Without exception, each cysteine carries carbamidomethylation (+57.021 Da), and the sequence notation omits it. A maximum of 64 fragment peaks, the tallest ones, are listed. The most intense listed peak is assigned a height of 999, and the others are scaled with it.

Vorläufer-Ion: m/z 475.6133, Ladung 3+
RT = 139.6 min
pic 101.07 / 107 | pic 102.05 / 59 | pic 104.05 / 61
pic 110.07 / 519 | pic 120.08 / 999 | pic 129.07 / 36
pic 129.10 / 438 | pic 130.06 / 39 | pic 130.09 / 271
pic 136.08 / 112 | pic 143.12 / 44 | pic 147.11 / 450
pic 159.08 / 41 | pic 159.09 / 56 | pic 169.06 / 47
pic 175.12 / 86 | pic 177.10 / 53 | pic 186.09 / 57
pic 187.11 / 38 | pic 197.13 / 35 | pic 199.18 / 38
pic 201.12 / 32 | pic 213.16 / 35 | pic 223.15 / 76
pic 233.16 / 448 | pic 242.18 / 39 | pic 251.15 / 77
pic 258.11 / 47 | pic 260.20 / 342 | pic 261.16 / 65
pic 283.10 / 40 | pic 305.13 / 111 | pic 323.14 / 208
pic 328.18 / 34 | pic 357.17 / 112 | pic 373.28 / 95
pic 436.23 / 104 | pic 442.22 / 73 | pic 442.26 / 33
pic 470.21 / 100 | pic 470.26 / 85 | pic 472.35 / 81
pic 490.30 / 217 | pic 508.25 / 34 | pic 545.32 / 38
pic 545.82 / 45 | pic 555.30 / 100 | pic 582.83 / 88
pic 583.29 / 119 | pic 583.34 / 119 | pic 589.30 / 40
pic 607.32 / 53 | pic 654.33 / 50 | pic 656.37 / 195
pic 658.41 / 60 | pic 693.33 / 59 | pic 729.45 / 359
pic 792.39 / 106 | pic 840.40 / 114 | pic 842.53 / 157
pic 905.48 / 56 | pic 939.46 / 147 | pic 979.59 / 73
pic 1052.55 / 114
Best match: LFGQHIAADVILK
Conf.: 99%
Other possibilities: none in contention
PTMs: none | Formula: C67H109N17O17 | Monoisotopic mass: 1423.8187 Da | Mass error: -0.5 ppm | Bond coverage: 10 of 12 | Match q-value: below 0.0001 | Source protein: Torsin family 1 (A0A671WHY6) | Location: 47-59 | Measured neutral mass: 1423.818 Da
Interpreted peaks: 101.07 -> imm Q | 110.07 -> imm H | 120.08 -> imm F | 129.10 -> y_1-H2O | 130.09 -> y_1-NH3 | 147.11 -> y_1 | 186.09 -> int. GQ | 213.16 -> int. VI | 223.15 -> int. HI-CO | 233.16 -> a_2 | 242.18 -> y_2-H2O | 251.15 -> int. HI | 258.11 -> int. AAD | 260.20 -> y_2 | 261.16 -> b_2 | 323.14 -> int. GQH | 328.18 -> int. DVI | 357.17 -> int. AADV | 373.28 -> y_3 | 436.23 -> int. GQHI | 470.21 -> int. FGQH | 472.35 -> y_4 | 490.30 -> y_9²⁺ | 545.32 -> y_10-H2O²⁺ | 545.82 -> y_10-NH3²⁺ | 555.30 -> a_5 | 582.83 -> y_11²⁺ | 583.29 -> b_5 | 583.34 -> y_11²⁺+i | 656.37 -> y_12²⁺ | 658.41 -> y_6 | 729.45 -> y_7 | 842.53 -> y_8 | 979.59 -> y_9 | 1052.55 -> b_10

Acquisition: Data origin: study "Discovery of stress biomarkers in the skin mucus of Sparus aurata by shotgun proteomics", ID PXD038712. The sample was prepared from Sparus aurata. Sample details: material: skin mucus; treatment: hypoxia. Proteolysis: trypsin. The mass spectrometer was Q Exactive.